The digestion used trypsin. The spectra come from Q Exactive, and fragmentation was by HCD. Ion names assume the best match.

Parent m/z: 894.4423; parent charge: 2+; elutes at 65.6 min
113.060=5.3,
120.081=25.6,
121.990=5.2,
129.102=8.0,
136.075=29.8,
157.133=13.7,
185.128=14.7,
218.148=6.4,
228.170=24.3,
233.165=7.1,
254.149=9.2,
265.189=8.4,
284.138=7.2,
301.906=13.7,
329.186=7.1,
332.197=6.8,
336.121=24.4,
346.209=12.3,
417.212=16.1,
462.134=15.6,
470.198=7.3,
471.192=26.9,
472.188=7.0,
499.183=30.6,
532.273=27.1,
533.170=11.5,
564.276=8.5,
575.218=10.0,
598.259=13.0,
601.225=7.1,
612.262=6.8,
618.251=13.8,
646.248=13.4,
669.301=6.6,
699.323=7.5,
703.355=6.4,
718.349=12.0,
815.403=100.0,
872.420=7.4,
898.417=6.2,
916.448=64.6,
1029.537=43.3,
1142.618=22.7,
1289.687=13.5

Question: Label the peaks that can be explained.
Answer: F immonium 120.081 | y1-H2O 129.102 | Y immonium 136.075 | a2 157.133 | b2 185.128 | y2 218.148 | int PW 284.138 | b3 336.121 | y3 346.209 | int C[Trioxidation]YF 462.134 | a4 471.192 | b4 499.183 | y5 532.273 | int LC[Trioxidation]YF 575.218 | int PWGEQ 598.259 | b5 646.248 | int PWGEQA 669.301 | y6 718.349 | y7 815.403 | b7 872.420 | y8 916.448 | y9 1029.537 | y10 1142.618 | y11 1289.687

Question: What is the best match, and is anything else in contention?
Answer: ALC[Trioxidation]YFILTPWGEQAK
Estimated confidence: highly likely, 90%

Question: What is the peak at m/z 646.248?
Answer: Assignment for m/z 646.248: b5, i.e. the first 5 residues (ALCYF), charge 1+.

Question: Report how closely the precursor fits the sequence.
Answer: We calculate m/z 894.4373, so the error is +5.6 ppm.

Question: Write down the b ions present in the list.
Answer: b2, b3, b4, b5 and b7.

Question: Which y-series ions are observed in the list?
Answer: y2, y3, y5, y6, y7, y8, y9, y10 and y11.